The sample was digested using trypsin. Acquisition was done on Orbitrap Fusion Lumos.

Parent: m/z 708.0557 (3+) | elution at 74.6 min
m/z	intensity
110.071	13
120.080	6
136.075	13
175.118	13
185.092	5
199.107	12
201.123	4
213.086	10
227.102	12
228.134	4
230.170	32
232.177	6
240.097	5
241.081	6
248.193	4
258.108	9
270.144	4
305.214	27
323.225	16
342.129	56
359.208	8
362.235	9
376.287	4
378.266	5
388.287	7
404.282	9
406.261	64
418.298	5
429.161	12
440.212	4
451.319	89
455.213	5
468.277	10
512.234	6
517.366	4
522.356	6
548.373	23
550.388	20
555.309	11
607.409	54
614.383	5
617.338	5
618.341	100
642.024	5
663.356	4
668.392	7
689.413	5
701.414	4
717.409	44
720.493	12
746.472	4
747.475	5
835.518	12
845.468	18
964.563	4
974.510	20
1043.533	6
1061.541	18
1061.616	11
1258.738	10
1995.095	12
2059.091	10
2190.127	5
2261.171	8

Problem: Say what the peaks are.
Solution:
ion	m/z
internal SP	185.092
internal PE-CO	199.107
internal PD	213.086
internal PE	227.102
internal VQ	228.134
internal QE-H2O	240.097
internal QE	258.108
whole tag	305.214
internal PED	342.129
a1	378.266
b1	406.261
internal SPED	429.161
internal PDVQ	440.212
y1	451.319
internal PEDL	455.213
internal PEDLG	512.234
y2	550.388
y3	607.409
b3	618.341
a4	689.413
b4	717.409
y4	720.493
y5	835.518
b5	845.468
y6	964.563
b6	974.510
b7-H2O	1043.533
b7	1061.541
y7	1061.616

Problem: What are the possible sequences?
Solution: {"(tmtpro)-TPDVQESPEDLGVK(tmtpro)": "99%"}